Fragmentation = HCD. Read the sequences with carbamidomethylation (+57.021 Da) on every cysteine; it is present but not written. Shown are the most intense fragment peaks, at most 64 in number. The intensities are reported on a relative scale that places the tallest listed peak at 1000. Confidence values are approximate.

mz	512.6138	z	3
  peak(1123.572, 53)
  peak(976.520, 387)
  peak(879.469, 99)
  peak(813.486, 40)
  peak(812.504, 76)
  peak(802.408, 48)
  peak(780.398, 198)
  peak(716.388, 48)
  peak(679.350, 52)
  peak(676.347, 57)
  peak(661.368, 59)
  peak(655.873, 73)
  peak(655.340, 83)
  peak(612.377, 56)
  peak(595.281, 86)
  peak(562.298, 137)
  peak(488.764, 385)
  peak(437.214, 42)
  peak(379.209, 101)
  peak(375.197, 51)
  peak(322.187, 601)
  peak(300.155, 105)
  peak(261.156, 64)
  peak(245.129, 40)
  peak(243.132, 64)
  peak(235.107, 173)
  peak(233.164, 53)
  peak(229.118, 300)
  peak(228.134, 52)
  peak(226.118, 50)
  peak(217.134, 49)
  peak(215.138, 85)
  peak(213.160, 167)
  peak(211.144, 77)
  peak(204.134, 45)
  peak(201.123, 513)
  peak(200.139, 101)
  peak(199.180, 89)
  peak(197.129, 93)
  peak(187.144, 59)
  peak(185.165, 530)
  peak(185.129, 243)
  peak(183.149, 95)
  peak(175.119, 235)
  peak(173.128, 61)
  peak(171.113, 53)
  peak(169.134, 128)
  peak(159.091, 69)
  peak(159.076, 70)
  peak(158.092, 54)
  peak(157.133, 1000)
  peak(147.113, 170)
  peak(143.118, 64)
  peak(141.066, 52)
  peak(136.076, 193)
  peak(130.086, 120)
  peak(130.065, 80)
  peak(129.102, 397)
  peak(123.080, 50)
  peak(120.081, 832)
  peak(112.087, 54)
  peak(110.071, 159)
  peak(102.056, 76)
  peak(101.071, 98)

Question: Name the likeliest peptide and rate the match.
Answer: AIDIFPVTNKDFR (prob. 0.99)

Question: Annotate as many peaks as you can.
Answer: 112.087 [imm. R-NH3], 120.081 [imm. F], 157.133 [a2], 158.092 [y1-NH3], 169.134 [internal-PV-CO], 173.128 [internal-VT-CO], 175.119 [y1], 185.129 [b2], 197.129 [internal-PV], 201.123 [internal-VT], 217.134 [internal-FP-CO], 229.118 [internal-ID], 245.129 [internal-FP], 300.155 [b3], 322.187 [y2], 437.214 [y3], 488.764 [y8++], 562.298 [y9++], 655.340 [internal-PVTNKD], 676.347 [y11++], 679.350 [y5], 780.398 [y6], 879.469 [y7], 976.520 [y8]

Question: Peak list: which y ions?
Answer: y1, y2, y3, y5, y6, y7, y8, y9 and y11.

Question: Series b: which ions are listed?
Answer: b2 and b3.

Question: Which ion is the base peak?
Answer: m/z 157.133 = a2; the first 2 residues (AI), charge 1+, minus CO.

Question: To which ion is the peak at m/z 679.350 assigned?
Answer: m/z 679.350 is identified as y5, representing the last 5 residues (NKDFR), charge 1+.